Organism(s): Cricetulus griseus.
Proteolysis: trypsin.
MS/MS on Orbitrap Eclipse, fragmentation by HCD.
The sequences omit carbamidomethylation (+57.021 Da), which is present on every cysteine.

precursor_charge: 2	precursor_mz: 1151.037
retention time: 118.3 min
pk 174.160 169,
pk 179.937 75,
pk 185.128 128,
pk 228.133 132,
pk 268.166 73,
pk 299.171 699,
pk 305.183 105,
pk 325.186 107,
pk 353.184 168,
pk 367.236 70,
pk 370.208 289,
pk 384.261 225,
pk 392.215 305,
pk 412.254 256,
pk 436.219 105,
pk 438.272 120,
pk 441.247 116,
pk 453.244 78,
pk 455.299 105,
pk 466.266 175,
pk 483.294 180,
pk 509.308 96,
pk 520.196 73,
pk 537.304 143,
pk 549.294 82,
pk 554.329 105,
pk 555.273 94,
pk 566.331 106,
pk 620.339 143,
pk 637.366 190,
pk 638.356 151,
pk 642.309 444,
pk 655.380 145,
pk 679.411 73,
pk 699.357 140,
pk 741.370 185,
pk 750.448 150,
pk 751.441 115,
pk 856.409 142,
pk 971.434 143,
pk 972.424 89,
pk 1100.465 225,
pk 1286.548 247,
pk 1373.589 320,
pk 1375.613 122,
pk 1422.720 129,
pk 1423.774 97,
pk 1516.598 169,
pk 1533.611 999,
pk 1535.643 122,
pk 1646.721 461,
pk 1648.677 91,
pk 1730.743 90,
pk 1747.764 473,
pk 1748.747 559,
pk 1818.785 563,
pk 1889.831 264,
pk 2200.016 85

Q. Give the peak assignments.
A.
mz,ion
305.183,y3
392.215,y4
555.273,y5
642.309,y6
741.370,y7
856.409,y8
971.434,y9
1100.465,y10
1286.548,y11
1373.589,y12
1533.611,y13
1646.721,y14
1747.764,y15
1818.785,y16
1889.831,y17
185.128,b2
299.171,b3
412.254,b4
483.294,b5
554.329,b6
655.380,b7
1516.598,y13-NH3
1730.743,y15-NH3
466.266,b5-NH3
537.304,b6-NH3
637.366,b7-H2O
638.356,b7-NH3
750.448,b8-H2O
751.441,b8-NH3
384.261,a4
455.299,a5
228.133,int NL
370.208,int ANLA

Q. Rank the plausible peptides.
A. LANLAATICSWEDDVSYSSAK 0.99

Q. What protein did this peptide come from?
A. Anillin (Anln, A0A9J7JNQ8), residues 201 to 221 (not unique: other genes encoding it, 3).

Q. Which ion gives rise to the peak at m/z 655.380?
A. Peak at m/z 655.380, assigned b7: the first 7 residues (LANLAAT), charge 1+.

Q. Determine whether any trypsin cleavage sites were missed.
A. No site was missed.